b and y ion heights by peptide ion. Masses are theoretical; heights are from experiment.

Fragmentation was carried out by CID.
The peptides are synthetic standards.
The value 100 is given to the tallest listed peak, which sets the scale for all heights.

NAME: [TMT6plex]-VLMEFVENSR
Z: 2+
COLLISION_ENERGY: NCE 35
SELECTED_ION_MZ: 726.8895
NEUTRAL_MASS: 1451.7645
# Product m/z,height,label
262.151,5,y(2)
302.656,6,y(5)^2
329.239,67,b(1)
376.194,48,y(3)
442.323,52,b(2)
505.237,14,y(4)
506.232,4,y(8)^2
562.774,2,y(9)^2
573.363,34,b(3)
604.305,14,y(5)
702.406,84,b(4)
751.373,63,y(6)
849.474,61,b(5)
880.416,40,y(7)
948.543,48,b(6)
1011.456,60,y(8)
1077.585,56,b(7)
1124.541,100,y(9)
1191.628,10,b(8)
1278.660,11,b(9)
END

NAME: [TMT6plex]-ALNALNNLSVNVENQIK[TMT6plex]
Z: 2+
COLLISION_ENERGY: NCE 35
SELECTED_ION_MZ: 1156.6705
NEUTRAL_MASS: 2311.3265
# Product m/z,height,label
376.276,32,y(1)
414.291,14,b(2)
489.360,22,y(2)
528.334,45,b(3)
586.845,4,y(8)^2
599.371,45,b(4)
617.418,17,y(3)
712.456,52,b(5)
731.461,39,y(4)
743.925,1,y(11)^2
800.946,1,y(12)^2
826.498,38,b(6)
857.488,1,y(13)^2
860.504,49,y(5)
893.007,1,y(14)^2
940.541,51,b(7)
950.029,1,y(15)^2
959.572,27,y(6)
1006.570,2,y(16)^2
1053.625,81,b(8)
1073.615,88,y(7)
1140.657,41,b(9)
1172.684,23,y(8)
1239.726,38,b(10)
1259.716,100,y(9)
1353.769,23,b(11)
1372.800,35,y(10)
1452.837,36,b(12)
1486.843,41,y(11)
1581.880,35,b(13)
1600.886,64,y(12)
1695.923,12,b(14)
1713.970,21,y(13)
1785.007,12,y(14)
1823.981,18,b(15)
1899.050,19,y(15)
1937.065,31,b(16)
END

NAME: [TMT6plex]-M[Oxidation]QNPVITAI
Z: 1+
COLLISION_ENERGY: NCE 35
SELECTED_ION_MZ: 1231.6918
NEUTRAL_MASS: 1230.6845
# Product m/z,height,label
377.206,1,b(1)
505.264,4,b(2)
613.392,2,y(6)
619.307,28,b(3)
716.360,5,b(4)
815.428,44,b(5)
855.493,3,y(8)
928.512,100,b(6)
1029.560,59,b(7)
1100.597,54,b(8)
END

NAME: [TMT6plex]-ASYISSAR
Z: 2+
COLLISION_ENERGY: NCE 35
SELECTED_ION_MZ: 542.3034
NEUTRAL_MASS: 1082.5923
# Product m/z,height,label
175.119,42,y(1)
246.156,8,y(2)
301.207,30,b(1)
333.188,8,y(3)
348.687,2,y(6)^2
388.239,24,b(2)
392.203,2,y(7)^2
420.220,18,y(4)
551.303,87,b(3)
664.387,100,b(4)
696.367,27,y(6)
751.419,62,b(5)
783.400,89,y(7)
838.451,63,b(6)
909.488,65,b(7)
END

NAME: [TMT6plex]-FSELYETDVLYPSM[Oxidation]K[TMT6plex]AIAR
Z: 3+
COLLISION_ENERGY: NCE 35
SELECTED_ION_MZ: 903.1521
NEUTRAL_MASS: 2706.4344
# Product m/z,height,label
559.831,33,y(8)^2
593.313,33,b(3)
706.397,50,b(4)
747.439,67,y(11)^2
855.477,17,y(13)^2
869.461,33,b(5)
998.503,33,b(6)
1058.072,17,y(16)^2
1118.655,67,y(8)
1166.109,17,y(18)^2
1214.578,100,b(8)
1267.169,17,b(18)^2
1281.719,17,y(9)
1313.646,33,b(9)
1426.730,33,b(10)
END

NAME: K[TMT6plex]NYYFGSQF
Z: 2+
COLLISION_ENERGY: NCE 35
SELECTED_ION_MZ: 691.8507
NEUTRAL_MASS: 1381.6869
# Product m/z,height,label
294.145,5,y(2)
381.177,2,y(3)
399.721,2,b(4)^2
438.198,7,y(4)
472.308,3,b(2)
473.255,8,b(5)^2
501.766,6,b(6)^2
545.282,70,b(7)^2
585.267,16,y(5)
609.311,100,b(8)^2
635.371,11,b(3)
748.330,6,y(6)
798.435,30,b(4)
911.393,3,y(7)
945.503,25,b(5)
1002.525,7,b(6)
1089.557,14,b(7)
END

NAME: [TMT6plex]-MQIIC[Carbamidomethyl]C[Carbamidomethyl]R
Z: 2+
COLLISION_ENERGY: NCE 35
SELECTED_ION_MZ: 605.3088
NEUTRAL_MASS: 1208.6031
# Product m/z,height,label
175.119,7,y(1)
304.636,8,y(4)^2
335.150,12,y(2)
361.211,39,b(1)
425.207,4,y(6)^2
489.269,88,b(2)
495.180,22,y(3)
715.437,100,b(4)
721.348,31,y(5)
849.407,63,y(6)
875.468,47,b(5)
1035.499,20,b(6)
END

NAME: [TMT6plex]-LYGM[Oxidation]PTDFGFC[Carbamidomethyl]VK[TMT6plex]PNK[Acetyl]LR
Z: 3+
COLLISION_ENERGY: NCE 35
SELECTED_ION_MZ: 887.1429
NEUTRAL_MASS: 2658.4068
# Product m/z,height,label
286.679,2,y(4)^2
343.254,10,b(1)
458.309,4,y(3)
506.318,8,b(2)
513.835,6,y(6)^2
563.339,4,b(3)
572.352,1,y(4)
643.384,15,y(8)^2
669.404,20,y(5)
710.374,7,b(4)
745.429,6,y(10)^2
807.427,2,b(5)
818.963,100,y(11)^2
876.477,4,y(12)^2
908.475,1,b(6)
975.527,18,y(14)^2
996.012,18,b(13)^2
1023.502,26,b(7)
1026.662,5,y(6)
1044.539,3,b(14)^2
1077.556,4,y(16)^2
1101.560,2,b(15)^2
1125.731,4,y(7)
1159.087,16,y(17)^2
1170.570,4,b(8)
1227.592,4,b(9)
1243.155,7,b(17)^2
1285.761,9,y(8)
1374.660,2,b(10)
1636.919,3,y(11)
END

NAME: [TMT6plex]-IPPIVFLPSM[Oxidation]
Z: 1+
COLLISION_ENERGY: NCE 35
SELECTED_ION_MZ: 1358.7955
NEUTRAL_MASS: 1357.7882
# Product m/z,height,label
650.444,9,b(4)
749.512,15,b(5)
896.581,38,b(6)
1009.665,100,b(7)
1016.549,57,y(9)
1106.718,1,b(8)
1193.750,5,b(9)
END

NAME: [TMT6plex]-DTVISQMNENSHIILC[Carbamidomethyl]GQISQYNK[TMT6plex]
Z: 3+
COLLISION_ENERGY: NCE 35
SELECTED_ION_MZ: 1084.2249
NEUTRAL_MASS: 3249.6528
# Product m/z,height,label
345.197,14,b(1)
376.276,24,y(1)
446.245,6,b(2)
490.319,10,y(2)
491.282,2,y(6)^2
545.313,14,b(3)
555.311,4,y(7)^2
583.822,2,y(8)^2
653.382,21,y(3)
658.397,31,b(4)
663.837,1,y(9)^2
720.379,1,y(10)^2
745.429,12,b(5)
781.441,18,y(4)
793.378,62,b(12)^2
833.463,9,y(12)^2
849.920,99,b(13)^2
868.473,74,y(5)
873.488,16,b(6)
901.993,9,y(13)^2
906.462,100,b(14)^2
945.509,9,y(14)^2
963.004,50,b(15)^2
981.557,36,y(6)
1002.530,14,y(15)^2
1004.528,27,b(7)
1043.019,25,b(16)^2
1067.052,27,y(16)^2
1071.530,10,b(17)^2
1109.615,14,y(7)
1118.571,12,b(8)
1124.073,5,y(17)^2
1135.559,51,b(18)^2
1166.637,48,y(8)
1189.593,10,y(18)^2
1192.101,55,b(19)^2
1235.617,15,b(20)^2
1247.614,26,b(9)
1253.623,6,y(19)^2
1297.139,8,y(20)^2
1299.646,15,b(21)^2
1326.667,58,y(9)
1353.681,12,y(21)^2
1361.657,15,b(10)
1381.178,10,b(22)^2
1403.215,4,y(22)^2
1438.199,12,b(23)^2
1439.751,59,y(10)
1448.689,22,b(11)
1453.739,16,y(23)^2
1552.835,56,y(11)
1585.748,5,b(12)
1665.920,12,y(12)
1698.832,5,b(13)
1802.979,1,y(13)
1811.916,5,b(14)
1890.010,1,y(14)
1925.000,1,b(15)
END

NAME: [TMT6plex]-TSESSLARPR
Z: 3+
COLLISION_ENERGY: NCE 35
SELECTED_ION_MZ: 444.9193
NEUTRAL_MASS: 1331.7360
# Product m/z,height,label
175.119,4,y(1)
272.172,4,y(2)
306.701,2,y(5)^2
331.218,2,b(1)
350.217,2,y(6)^2
393.733,26,y(7)^2
418.250,17,b(2)
428.273,100,y(3)
458.254,2,y(8)^2
499.310,3,y(4)
501.770,3,y(9)^2
531.293,4,b(8)^2
547.292,14,b(3)
579.819,7,b(9)^2
634.325,3,b(4)
721.357,5,b(5)
END

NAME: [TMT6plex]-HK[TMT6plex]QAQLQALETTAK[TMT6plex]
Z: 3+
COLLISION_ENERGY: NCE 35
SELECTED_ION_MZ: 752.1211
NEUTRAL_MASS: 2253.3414
# Product m/z,height,label
362.747,3,b(2)^2
367.229,3,b(1)
376.276,22,y(1)
426.776,8,b(3)^2
446.271,2,y(6)^2
447.313,26,y(2)
462.295,10,b(4)^2
526.324,38,b(5)^2
548.361,29,y(3)
582.866,26,b(6)^2
602.361,2,y(9)^2
646.896,100,b(7)^2
649.408,55,y(4)
682.414,86,b(8)^2
701.909,6,y(11)^2
724.487,10,b(2)
738.956,77,b(9)^2
778.451,48,y(5)
803.477,62,b(10)^2
852.546,3,b(3)
854.001,31,b(11)^2
891.535,33,y(6)
904.525,15,b(12)^2
923.583,3,b(4)
940.044,11,b(13)^2
944.567,16,y(13)^2
962.572,26,y(7)
1051.641,5,b(5)
1090.631,9,y(8)
1164.725,4,b(6)
1203.715,5,y(9)
1292.784,2,b(7)
1331.773,2,y(10)
1363.821,1,b(8)
1530.869,1,y(12)
END

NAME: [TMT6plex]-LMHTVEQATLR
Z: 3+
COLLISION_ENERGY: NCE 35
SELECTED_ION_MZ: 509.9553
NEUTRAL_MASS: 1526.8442
# Product m/z,height,label
175.119,6,y(1)
230.648,4,y(4)^2
288.203,4,y(2)
294.677,1,y(5)^2
306.180,29,b(3)^2
343.254,5,b(1)
356.704,61,b(4)^2
389.251,15,y(3)
406.239,24,b(5)^2
408.732,3,y(7)^2
459.256,11,y(8)^2
460.288,28,y(4)
470.760,29,b(6)^2
474.295,27,b(2)
527.786,1,y(9)^2
534.789,20,b(7)^2
570.308,14,b(8)^2
588.346,40,y(5)
593.306,2,y(10)^2
611.354,43,b(3)
620.831,3,b(9)^2
677.374,5,b(10)^2
712.401,4,b(4)
717.389,100,y(6)
811.470,2,b(5)
816.457,30,y(7)
917.505,10,y(8)
940.512,2,b(6)
END

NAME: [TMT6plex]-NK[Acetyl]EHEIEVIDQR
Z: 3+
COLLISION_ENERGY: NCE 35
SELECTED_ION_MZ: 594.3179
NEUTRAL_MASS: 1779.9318
# Product m/z,height,label
303.178,38,y(2)
390.714,13,b(4)^2
418.204,2,y(3)
455.235,27,b(5)^2
511.777,13,b(6)^2
514.319,3,b(2)
531.289,5,y(4)
569.796,4,y(9)^2
576.298,36,b(7)^2
625.833,19,b(8)^2
630.357,6,y(5)
643.361,4,b(3)
682.375,7,b(9)^2
719.370,2,y(11)^2
739.888,100,b(10)^2
759.400,8,y(6)
780.420,3,b(4)
803.917,2,b(11)^2
872.484,8,y(7)
909.463,2,b(5)
1001.526,4,y(8)
1022.547,1,b(6)
END